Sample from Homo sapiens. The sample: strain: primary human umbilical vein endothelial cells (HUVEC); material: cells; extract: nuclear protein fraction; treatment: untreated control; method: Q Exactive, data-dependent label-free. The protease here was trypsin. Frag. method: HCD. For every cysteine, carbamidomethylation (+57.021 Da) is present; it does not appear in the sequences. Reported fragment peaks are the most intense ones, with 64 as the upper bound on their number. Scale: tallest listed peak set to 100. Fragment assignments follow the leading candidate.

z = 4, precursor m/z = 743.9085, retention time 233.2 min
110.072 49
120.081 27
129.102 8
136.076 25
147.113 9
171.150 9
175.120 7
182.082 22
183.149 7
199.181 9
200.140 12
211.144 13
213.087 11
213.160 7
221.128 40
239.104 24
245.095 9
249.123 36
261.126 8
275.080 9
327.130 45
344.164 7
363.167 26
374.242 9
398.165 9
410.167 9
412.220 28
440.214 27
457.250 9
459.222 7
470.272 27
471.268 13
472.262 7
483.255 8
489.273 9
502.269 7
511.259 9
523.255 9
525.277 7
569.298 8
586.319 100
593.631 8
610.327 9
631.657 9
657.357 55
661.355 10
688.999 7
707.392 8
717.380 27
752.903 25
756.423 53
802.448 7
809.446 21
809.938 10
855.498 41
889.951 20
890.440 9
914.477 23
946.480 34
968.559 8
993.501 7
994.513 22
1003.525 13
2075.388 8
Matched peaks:
147.113 y1 +K
374.242 y3 +NL
489.273 y4 +D
586.319 y5 +P
657.357 y6 +A
756.423 y7 +V
855.498 y8 +V
968.559 y9 +L
1003.525 y18++
211.144 b2 +IP
457.250 b4 +M[+15.9949]V
707.392 b6 +LH
717.380 b12++
752.903 b13++ +A
502.269 b13+++
809.446 b14++ +L
946.480 b16++ +CN
129.102 y1-H2O
569.298 y5-NH3
994.513 b17-NH3++
183.149 a2
213.087 internal-PD
213.160 internal-VL
245.095 internal-PM[+15.9949]
275.080 internal-CN
327.130 internal-PDN
344.164 internal-PM[+15.9949]V
398.165 internal-APDN
440.214 internal-PDNL
110.072 Imm-H
120.081 Imm-F
Top hit: IPM[+15.9949]VLHLFDTLHALCNLLVVAPDNLK
Estimated probability: 99%
Runners-up: none found
Theoretical neutral mass: 2971.6027 Da | Share of listed intensity explained: 59% | From protein: Exocyst complex component 5 (EXOC5, O00471) | Residues: 647-672 | Taxon: Homo sapiens | Measured neutral mass: 2971.605 Da | Order not shown by the fragments: I1-P2, M3-V4, L5-H6, L7-F8, D9-H12, C15-N16, N24-L25